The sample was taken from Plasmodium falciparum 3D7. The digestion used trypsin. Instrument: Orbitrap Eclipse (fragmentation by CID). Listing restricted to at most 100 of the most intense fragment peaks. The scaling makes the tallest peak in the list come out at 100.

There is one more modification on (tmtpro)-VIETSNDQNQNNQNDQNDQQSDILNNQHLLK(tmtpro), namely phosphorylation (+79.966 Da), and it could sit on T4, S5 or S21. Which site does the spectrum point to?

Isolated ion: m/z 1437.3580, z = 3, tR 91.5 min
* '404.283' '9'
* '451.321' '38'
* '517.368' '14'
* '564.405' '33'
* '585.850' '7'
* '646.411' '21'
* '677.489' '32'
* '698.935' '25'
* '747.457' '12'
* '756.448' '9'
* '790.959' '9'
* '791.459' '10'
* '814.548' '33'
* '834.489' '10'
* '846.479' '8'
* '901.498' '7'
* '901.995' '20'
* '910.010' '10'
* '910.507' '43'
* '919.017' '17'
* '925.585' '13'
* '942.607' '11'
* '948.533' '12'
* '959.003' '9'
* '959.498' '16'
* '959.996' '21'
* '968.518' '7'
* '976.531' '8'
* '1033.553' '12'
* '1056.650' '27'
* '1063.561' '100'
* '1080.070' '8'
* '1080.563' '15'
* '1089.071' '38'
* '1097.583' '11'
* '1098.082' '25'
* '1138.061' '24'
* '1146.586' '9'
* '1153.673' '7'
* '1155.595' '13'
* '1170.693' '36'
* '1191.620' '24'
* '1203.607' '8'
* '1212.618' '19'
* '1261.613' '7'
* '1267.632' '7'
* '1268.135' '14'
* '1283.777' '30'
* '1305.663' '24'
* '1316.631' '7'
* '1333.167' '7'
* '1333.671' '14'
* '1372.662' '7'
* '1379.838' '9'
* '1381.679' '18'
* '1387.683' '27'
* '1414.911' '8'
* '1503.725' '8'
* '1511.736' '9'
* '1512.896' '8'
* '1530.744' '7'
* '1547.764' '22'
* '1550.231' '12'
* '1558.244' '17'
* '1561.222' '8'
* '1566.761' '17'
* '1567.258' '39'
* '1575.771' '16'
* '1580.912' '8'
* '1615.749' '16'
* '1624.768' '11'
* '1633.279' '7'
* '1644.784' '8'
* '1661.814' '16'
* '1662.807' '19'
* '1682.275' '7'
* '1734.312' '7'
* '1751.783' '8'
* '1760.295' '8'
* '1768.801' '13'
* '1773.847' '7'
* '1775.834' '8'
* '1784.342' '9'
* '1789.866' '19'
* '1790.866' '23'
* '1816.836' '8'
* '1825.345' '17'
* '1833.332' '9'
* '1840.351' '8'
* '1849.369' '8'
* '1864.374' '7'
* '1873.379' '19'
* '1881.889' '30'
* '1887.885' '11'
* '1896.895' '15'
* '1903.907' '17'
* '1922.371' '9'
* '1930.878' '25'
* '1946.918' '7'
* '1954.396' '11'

Result: site S21, (tmtpro)-VIETSNDQNQNNQNDQNDQQS(ph)DILNNQHLLK(tmtpro). Modification at S21 explains b7 at 1063.561, b8 at 1191.620 and b9 at 1305.663; modification at S5 does not. b7 at 1063.561, b8 at 1191.620 and b9 at 1305.663 will fit S21 but will not fit T4.

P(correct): 99%
Matched peaks: {"b7": 1063.561, "y1": 451.321, "y7": 1170.693, "y4": 814.548, "y2": 564.405, "y3": 677.489, "y8": 1283.777, "y6": 1056.650, "y9 2+": 698.935, "y16-H3PO4 2+ isotope": 1098.082, "b8": 1191.620, "y16-NH3 2+": 1138.061, "b9": 1305.663, "b13 isotope": 1790.866, "b11": 1547.764, "y13-NH3 2+ isotope": 959.996, "b3": 646.411, "b13": 1789.866, "b12 isotope": 1662.807, "y13-H3PO4 2+": 919.017, "b14": 1903.907, "b12": 1661.814, "y13-NH3 2+": 959.498, "y24-NH3 2+": 1615.749, "b2": 517.368, "y20-H3PO4 2+ isotope": 1333.671, "y5-NH3": 925.585, "b4": 747.457, "b6": 948.533, "y15-H3PO4 2+": 1033.553, "y5": 942.607, "y16-H3PO4 2+": 1097.583, "y11-H3PO4 2+ isotope": 791.459, "b5": 834.489, "y13-H2O 2+": 959.003, "y11-H3PO4 2+": 790.959, "y10 2+": 756.448, "b1": 404.283, "y9-NH3": 1379.838, "y14-H3PO4 2+": 976.531, "y11-H3PO4": 1580.912, "b12-NH3": 1644.784, "y20-H3PO4 2+": 1333.167, "y7 2+": 585.850, "y19-NH3 2+": 1316.631, "y7-NH3": 1153.673, "b11-NH3": 1530.744}